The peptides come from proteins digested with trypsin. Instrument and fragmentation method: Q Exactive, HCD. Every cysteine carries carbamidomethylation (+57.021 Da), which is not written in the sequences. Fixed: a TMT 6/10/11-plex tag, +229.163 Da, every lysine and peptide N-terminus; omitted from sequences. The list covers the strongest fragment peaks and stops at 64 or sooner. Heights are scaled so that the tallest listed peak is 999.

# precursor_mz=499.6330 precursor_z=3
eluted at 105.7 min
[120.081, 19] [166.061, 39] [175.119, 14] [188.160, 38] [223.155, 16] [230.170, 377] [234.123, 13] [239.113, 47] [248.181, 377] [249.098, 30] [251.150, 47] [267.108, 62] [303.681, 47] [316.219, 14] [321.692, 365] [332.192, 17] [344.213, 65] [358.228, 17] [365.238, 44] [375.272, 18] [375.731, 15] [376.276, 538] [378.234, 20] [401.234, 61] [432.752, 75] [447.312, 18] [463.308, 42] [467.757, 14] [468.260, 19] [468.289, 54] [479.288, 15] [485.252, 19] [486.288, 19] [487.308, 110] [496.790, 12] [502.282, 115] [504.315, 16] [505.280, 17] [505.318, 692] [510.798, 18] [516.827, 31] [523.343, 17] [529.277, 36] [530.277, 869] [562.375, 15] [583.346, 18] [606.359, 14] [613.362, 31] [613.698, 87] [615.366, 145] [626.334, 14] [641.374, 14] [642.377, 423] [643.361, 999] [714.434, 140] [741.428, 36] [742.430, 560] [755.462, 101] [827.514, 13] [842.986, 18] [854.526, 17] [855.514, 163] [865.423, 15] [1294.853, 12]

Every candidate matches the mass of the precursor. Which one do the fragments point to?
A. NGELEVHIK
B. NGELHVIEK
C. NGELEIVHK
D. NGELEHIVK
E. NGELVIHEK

Candidate E, NGELVIHEK. In terms of matched b and y ions, the counts are 6 for A, 8 for B, 6 for C, 6 for D and 14 for E.

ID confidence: confident
Peak annotations: 643.361 (b4), 530.277 (b3), 505.318 (y2), 742.430 (b5), 376.276 (y1), 642.377 (y3), 230.170 (tag ion), 321.692 (y3++), 855.514 (b6), 615.366 (a4), 714.434 (a5), 502.282 (a3), 487.308 (y2-H2O), 755.462 (y4), 344.213 (b1), 267.108 (HE internal), 401.234 (b2), 239.113 (HE-CO internal), 251.150 (IH internal), 249.098 (HE-H2O internal), 378.234 (y4++), 854.526 (y5), 223.155 (IH-CO internal), 626.334 (b4-NH3), 316.219 (a1), 827.514 (a6), 496.790 (b7++)